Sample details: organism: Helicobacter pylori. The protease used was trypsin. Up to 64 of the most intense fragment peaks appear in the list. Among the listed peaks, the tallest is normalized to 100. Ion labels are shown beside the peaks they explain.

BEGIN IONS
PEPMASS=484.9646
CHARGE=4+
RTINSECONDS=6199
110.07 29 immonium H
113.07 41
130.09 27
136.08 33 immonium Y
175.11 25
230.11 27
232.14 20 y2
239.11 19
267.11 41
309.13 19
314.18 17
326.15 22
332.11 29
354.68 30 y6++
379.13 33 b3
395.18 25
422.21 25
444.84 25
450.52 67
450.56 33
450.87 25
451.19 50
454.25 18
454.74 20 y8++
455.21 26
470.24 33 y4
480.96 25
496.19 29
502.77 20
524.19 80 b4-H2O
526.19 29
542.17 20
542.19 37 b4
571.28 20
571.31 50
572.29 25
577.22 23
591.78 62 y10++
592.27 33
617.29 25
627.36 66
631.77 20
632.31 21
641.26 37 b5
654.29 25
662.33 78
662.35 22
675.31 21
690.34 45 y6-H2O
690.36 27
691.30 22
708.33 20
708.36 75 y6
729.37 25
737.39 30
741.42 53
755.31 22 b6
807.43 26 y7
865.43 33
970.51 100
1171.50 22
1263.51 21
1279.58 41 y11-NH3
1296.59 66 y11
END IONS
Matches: {"(+57.02)-M(+15.99)SSYVNC(+57.02)NTVHTTHGR": 0.70}